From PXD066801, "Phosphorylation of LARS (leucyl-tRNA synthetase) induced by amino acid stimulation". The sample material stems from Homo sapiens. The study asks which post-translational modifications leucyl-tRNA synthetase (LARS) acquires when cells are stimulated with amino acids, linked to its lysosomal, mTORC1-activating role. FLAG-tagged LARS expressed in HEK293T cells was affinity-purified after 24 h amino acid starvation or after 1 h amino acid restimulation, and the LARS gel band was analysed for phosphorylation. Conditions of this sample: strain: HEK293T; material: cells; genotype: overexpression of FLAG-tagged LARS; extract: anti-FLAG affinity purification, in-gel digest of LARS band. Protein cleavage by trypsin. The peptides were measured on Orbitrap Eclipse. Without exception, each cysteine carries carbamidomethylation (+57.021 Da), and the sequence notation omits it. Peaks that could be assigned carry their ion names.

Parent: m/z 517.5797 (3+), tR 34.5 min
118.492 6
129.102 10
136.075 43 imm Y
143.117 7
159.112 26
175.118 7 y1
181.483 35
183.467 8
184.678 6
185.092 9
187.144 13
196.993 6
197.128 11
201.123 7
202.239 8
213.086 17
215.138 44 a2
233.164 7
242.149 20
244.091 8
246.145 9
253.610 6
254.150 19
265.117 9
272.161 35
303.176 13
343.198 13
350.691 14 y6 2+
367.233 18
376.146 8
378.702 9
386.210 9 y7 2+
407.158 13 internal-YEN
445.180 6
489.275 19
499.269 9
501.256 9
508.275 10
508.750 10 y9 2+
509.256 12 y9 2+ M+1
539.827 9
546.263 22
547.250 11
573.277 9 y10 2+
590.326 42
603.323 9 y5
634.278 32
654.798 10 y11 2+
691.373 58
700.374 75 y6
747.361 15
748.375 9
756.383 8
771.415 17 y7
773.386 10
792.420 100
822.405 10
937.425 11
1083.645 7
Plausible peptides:
1. EIYENMAPGENKR (99%)
Modified residues: none | Molecular formula: C65H103N19O23S | Calculated mass: 1549.7195 Da | Precursor mass error: -1.4 ppm | Bond coverage: 7 of 12 | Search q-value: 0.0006 | Species: Homo sapiens